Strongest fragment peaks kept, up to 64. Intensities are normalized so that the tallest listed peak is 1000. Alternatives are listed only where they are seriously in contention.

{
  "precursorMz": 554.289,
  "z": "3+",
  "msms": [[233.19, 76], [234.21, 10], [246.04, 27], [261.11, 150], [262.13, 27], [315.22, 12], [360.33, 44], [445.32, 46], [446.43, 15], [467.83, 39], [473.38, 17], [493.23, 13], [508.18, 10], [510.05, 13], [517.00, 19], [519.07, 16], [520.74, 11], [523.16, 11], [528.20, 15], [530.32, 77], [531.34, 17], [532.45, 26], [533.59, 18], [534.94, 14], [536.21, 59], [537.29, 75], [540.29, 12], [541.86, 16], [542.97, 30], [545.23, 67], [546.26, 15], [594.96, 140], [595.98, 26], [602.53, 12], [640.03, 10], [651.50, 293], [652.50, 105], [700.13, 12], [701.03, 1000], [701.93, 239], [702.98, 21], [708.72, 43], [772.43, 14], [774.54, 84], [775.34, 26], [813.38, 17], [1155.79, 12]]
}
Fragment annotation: {"246.04": "y(2) +AR", "530.32": "y(9)^2+", "594.96": "y(10)^2+ +E", "651.50": "y(11)^2+ +I", "701.03": "y(12)^2+ +V", "467.83": "y(12)^3+", "774.54": "y(13)^2+ +F", "261.11": "b(2) +IF", "360.33": "b(3) +V", "708.72": "b(12)^2+", "233.19": "a(2)"}
Putative peptide: IFVIEGLHPM[+15.9949]FDAR - 99%
PTMs: oxidation on M10 | Elemental formula: C77H117N19O20S | Explained intensity: 65% | Protein match: Phosphoribulokinase (KP509_37G044300, A0A8T2Q8H4) | Residues: 183-196 | Species: Ceratopteris richardii | Precursor neutral mass: 1659.845 Da | Order not fixed by the main ion series: G6-D12, A13-R14

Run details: This one is from Ceratopteris richardii. Recorded for this sample: run type: fraction series; material: frond extract; extract: native extract, size exclusion chromatography. The digesting enzyme was trypsin. MS instrument: Orbitrap Fusion. Low-resolution MS/MS; allow 0.5 m/z on fragment masses.